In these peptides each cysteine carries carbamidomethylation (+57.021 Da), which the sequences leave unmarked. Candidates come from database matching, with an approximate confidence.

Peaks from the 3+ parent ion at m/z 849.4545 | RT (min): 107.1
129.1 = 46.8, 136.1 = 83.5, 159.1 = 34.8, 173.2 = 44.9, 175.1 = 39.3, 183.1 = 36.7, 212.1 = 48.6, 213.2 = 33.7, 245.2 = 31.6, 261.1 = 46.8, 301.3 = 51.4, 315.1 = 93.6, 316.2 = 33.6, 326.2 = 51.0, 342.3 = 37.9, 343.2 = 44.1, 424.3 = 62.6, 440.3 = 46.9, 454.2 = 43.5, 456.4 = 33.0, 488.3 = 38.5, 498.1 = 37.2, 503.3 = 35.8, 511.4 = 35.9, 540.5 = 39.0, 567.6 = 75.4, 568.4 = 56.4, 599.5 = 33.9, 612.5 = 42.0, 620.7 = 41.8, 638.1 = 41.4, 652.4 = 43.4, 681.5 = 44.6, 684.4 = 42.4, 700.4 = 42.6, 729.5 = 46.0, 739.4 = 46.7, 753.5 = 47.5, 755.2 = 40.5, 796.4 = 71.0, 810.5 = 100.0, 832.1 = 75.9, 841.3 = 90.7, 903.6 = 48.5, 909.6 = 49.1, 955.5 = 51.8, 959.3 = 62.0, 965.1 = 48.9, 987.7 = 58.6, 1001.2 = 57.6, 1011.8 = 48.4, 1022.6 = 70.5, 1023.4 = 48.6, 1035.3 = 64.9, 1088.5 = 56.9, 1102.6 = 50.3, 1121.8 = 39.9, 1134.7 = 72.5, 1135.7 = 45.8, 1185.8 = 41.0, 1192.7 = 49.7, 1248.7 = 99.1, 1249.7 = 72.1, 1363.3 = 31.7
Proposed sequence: ATGIPLENILYLGGPNIASEVYNK 99%
Cleavages seen: 12 of 23 | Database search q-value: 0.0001 | Measured neutral mass: 2545.342 Da
Interpreted peaks:
- 424.3: y3+
- 652.4: y5+
- 739.4: y6+
- 810.5: y7+
- 1134.7: y10+
- 1248.7: y12+
- 681.5: y13++
- 1102.6: y20++
- 173.2: b2+
- 343.2: b4+
- 440.3: b5+
- 909.6: b9+
- 1022.6: b10+
- 1185.8: b11+
- 136.1: Y immonium
- 1023.4: b10+ M+1
- 1135.7: y10+ M+1
- 1249.7: y12+ M+1

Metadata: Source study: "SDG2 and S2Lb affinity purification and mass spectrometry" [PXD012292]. Sample: Arabidopsis thaliana. Affinity purification-mass spectrometry was used to identify proteins interacting with the Arabidopsis histone H3K4 methyltransferase SDG2 and the COMPASS-like subunit S2Lb. Immunoprecipitates from myc-SDG2 and S2Lb-GFP expressing seedlings were compared with wild-type seedling controls across biological replicates. Conditions of this sample: material: seedlings; time: 10 days old. Proteolysis was carried out with trypsin. Spectrometer: Orbitrap Fusion. Fragment m/z values are accurate only to about 0.5.